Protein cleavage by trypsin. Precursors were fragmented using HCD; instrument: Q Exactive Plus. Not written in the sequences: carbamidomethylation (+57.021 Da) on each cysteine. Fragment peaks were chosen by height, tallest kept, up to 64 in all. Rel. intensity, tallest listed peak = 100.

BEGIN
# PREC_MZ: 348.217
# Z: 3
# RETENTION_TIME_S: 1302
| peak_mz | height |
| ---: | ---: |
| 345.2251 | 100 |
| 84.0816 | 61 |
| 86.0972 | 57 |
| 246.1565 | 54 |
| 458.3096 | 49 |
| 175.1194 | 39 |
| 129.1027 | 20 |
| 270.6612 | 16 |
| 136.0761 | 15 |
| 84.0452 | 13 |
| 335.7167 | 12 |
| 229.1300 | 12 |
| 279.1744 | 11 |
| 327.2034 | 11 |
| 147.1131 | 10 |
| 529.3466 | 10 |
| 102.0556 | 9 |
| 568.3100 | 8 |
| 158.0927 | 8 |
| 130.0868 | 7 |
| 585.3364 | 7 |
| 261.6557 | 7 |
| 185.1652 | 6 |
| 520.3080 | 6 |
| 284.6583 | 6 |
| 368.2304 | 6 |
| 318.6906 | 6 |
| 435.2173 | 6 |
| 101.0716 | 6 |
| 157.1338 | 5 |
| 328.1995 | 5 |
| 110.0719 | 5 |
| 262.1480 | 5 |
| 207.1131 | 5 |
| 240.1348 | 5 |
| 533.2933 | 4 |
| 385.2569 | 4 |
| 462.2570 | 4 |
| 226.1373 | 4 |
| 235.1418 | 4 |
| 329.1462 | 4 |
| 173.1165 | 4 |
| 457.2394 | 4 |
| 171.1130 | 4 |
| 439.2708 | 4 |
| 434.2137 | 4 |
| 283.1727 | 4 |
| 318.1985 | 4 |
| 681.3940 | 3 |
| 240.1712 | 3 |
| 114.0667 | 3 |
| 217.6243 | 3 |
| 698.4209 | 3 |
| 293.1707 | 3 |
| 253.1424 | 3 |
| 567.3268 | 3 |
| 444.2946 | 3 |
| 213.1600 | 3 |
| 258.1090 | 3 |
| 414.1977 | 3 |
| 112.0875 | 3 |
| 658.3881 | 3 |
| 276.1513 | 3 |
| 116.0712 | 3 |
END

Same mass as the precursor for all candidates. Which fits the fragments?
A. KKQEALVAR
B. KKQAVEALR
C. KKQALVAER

Answer: A (KKQEALVAR).

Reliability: secure, 99%
Peak annotations: imm E-H2O (84.0452); imm K-NH3 (84.0816); imm L/I (86.0972); imm Q (101.0716); imm E (102.0556); imm R-NH3 (112.0875); b2++ (129.1027); y1-NH3 (158.0927); VA internal (171.1130); y3++ (173.1165); y1 (175.1194); LV-CO internal (185.1652); LV internal (213.1600); y2-NH3 (229.1300); b2-NH3 (240.1712); y2 (246.1565); QE internal (258.1090); b5-NH3++ (284.6583); b5++ (293.1707); y3-NH3 (328.1995); QEA internal (329.1462); y3 (345.2251); b3-NH3 (368.2304); b3 (385.2569); KQEA internal (457.2394); y4 (458.3096); y5 (529.3466); b5-H2O (567.3268); b5-NH3 (568.3100); b5 (585.3364); y6 (658.3881); b6-NH3 (681.3940); b6 (698.4209)